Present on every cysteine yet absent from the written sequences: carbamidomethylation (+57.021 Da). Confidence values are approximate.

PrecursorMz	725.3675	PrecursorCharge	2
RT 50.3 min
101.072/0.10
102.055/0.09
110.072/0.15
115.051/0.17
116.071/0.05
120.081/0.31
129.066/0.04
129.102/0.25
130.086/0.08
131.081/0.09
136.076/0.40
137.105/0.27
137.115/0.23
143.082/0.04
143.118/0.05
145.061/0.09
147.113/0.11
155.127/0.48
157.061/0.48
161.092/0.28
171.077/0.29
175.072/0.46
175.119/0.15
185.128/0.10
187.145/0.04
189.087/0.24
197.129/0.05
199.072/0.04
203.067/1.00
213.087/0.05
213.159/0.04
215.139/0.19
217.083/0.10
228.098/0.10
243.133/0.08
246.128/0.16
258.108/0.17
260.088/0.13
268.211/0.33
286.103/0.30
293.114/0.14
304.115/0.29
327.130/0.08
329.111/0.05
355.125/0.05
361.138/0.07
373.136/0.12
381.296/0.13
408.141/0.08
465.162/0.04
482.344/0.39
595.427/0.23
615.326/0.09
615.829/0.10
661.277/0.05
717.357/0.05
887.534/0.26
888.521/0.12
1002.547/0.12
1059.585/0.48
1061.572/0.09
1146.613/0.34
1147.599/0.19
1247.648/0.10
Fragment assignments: y1 +K(+8.01) (155.127), y2 +L (268.211), y3 +L (381.296), y4 +T (482.344), y5 +I (595.427), y7 +YE (887.534), y9 +GD (1059.585), y10 +S (1146.613), b2 +SD (203.067), b3 +T (304.115), y1-H2O (137.115), y11-H2O^2+ (615.326), b3-H2O (286.103), b4-H2O (373.136), a2 (175.072), internal SG (145.061), internal TS-CO (161.092), internal TS-H2O (171.077), internal IT-CO (187.145), internal TS (189.087), internal IT-H2O (197.129), internal DT-H2O (199.072), internal IT (215.139), internal DT (217.083), internal EI (243.133), internal SGD (260.088), internal YE (293.114), internal DTSG (361.138), internal DYE (408.141), internal GDYE (465.162), immonium E (102.055), immonium Y (136.076), y11-H2O^2+ isotope (615.829)
Best hit: SDTSGDYEITLLK(+8.01) (very strong)
Modifications: a heavy SILAC label on K13; Calculated monoisotopic mass: 1448.7126 Da; Share of listed intensity explained: 66%; Cleavages seen: 9 of 12; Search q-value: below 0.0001; Source protein: Annexin A3 (ANXA3, P12429); Location: 305-317; Neutral mass: 1448.720 Da; Order not shown by the fragments: S1-D2, G5-D6, Y7-E8

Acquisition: Experimental condition: organism: Homo sapiens; hepatitis C virus; strain: Huh7.5; material: cell lysate streptavidin pull-down; extract: biotinylated proteins, streptavidin enrichment, in-gel trypsin digest. The digestion used trypsin. Instrument = Q Exactive; fragmentation = HCD.